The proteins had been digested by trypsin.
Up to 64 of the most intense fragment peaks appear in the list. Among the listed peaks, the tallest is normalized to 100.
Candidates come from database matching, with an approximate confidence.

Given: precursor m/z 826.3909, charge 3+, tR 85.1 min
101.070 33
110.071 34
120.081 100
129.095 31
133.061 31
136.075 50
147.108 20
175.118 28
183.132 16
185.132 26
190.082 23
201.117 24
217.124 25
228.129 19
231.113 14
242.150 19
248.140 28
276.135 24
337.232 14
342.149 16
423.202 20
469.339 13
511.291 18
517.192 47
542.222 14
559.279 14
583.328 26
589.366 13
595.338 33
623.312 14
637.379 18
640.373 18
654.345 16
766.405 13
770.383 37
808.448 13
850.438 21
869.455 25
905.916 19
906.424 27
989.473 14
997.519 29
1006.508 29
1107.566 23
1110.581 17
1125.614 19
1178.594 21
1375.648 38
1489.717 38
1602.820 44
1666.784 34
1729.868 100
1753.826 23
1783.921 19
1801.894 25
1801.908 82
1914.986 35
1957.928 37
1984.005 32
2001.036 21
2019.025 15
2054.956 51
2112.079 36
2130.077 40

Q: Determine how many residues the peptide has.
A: The peptide has 21 residues.

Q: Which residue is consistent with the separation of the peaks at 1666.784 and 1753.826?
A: The observed gap, 87.042, agrees with the residue mass of serine (S), 87.032.

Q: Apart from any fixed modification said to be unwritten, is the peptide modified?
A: No.

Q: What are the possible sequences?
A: QFFPFGSPDEFATHVFSVFDR, almost certain

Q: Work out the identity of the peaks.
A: [(120.081, "immonium F"), (2054.956, "y18"), (770.383, "y6"), (1957.928, "y17"), (110.071, "immonium H"), (1666.784, "y14"), (101.070, "a1"), (1006.508, "y8"), (175.118, "y1"), (248.140, "a2"), (906.424, "y16^2 isotope"), (869.455, "y7"), (276.135, "b2"), (1753.826, "y15"), (1107.566, "y9"), (1178.594, "y10"), (423.202, "b3"), (905.916, "y16^2"), (989.473, "y8-17"), (623.312, "y5")]

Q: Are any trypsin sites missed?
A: No, none.

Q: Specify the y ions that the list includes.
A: y1, y5, y6, y7, y8, y9, y10, y14, y15, y16, y17 and y18.

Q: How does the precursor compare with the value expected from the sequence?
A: Calculated m/z: 826.3902; error: +0.8 ppm.

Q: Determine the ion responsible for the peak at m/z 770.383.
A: It is y6 at m/z 770.383: the last 6 residues (FSVFDR), charge 1+.